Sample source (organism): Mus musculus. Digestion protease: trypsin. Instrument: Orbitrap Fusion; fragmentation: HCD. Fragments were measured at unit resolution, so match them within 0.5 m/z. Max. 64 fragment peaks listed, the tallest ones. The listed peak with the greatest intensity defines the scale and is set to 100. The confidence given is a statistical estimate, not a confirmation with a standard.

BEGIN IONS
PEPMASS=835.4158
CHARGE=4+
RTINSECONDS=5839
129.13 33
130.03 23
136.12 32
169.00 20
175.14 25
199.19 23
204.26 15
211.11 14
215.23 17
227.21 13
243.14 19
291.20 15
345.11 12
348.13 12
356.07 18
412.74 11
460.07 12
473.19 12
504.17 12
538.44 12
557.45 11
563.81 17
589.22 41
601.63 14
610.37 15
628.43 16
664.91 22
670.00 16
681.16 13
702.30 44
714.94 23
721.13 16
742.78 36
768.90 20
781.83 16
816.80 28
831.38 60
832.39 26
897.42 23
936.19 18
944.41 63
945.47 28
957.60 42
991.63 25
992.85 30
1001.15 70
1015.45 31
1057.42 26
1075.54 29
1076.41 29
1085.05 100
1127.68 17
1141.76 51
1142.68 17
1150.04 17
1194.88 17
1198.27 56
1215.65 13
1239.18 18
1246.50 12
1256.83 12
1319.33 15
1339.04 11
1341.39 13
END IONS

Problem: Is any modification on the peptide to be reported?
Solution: No, nothing to report.

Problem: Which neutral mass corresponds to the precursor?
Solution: M = (m/z − 1.00728) × 4 = 3337.634 Da.

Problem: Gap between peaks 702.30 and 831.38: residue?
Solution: gap=129.08; residue=glutamate (E); residue mass=129.04

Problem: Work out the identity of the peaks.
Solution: 175.14 [y1], 345.11 [y3], 460.07 [y4], 538.44 [b16 3+], 589.22 [y5], 670.00 [y12 2+], 702.30 [y6], 742.78 [b14 2+], 831.38 [y7], 832.39 [y7 isotope], 944.41 [y8], 945.47 [y8 isotope], 957.60 [b18 2+], 1001.15 [b19 2+], 1085.05 [b21 2+], 1141.76 [b22 2+], 1194.88 [y22 2+], 1198.27 [b23 2+], 1319.33 [b25 2+]

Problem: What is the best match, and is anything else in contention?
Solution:
1. GLQDAGPRRDTMADGAWDSPALLLELEDAVR | 99%

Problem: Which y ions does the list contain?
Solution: y1, y3, y4, y5, y6, y7, y8, y12 and y22.

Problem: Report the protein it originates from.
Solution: Neuronal pentraxin receptor (Nptxr, Q99J85), residues 163 to 193.